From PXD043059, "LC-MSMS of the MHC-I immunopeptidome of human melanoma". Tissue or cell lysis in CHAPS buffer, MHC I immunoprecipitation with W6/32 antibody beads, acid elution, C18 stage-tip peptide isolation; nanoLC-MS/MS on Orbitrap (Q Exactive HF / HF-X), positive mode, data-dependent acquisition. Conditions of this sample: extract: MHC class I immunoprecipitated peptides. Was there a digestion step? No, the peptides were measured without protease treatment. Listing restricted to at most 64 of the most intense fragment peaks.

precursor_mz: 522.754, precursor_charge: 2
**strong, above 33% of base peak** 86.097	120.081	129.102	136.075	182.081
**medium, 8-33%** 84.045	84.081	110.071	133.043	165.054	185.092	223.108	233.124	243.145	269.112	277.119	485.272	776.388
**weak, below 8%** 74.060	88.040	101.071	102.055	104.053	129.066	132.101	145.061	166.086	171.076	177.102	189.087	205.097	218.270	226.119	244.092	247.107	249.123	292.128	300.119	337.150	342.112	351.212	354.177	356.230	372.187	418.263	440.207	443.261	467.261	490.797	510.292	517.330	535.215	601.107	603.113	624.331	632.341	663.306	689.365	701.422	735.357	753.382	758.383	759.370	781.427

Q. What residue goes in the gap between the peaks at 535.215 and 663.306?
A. With a residue mass of 128.095, lysine (K) matches the gap of 128.091.

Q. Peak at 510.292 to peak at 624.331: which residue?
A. The difference is 114.039, which corresponds to asparagine (N), residue mass 114.043.

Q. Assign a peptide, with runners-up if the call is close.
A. SGFENKISY
P(correct): 99%

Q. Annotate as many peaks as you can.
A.
m/z 120.081: immonium F
m/z 182.081: y1+
m/z 86.097: immonium L/I
m/z 136.075: immonium Y
m/z 269.112: y2+
m/z 84.081: immonium K-NH3
m/z 776.388: b7+
m/z 485.272: int. ENKI
m/z 243.145: int. NK
m/z 84.045: immonium E-H2O
m/z 277.119: int. FE
m/z 624.331: y5+
m/z 145.061: b2+
m/z 292.128: b3+
m/z 177.102: int. GF-CO
m/z 753.382: y6+
m/z 249.123: int. FE-CO
m/z 244.092: int. EN
m/z 356.230: int. NKI
m/z 443.261: int. NKIS
m/z 102.055: immonium E
m/z 758.383: b7-H2O+
m/z 735.357: y6-H2O+
m/z 759.370: b7-NH3+
m/z 510.292: y4+
m/z 372.187: int. ENK
m/z 535.215: b5+
m/z 205.097: int. GF
m/z 663.306: b6+
m/z 354.177: int. ENK-H2O

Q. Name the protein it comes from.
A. Ubiquitin carboxyl-terminal hydrolase 1 (USP1, O94782), residues 727 to 735.

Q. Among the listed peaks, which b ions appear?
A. b2, b3, b5, b6 and b7.

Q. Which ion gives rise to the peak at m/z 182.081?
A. That's y1+ at m/z 182.081, in other words the last residue (Y), charge 1+.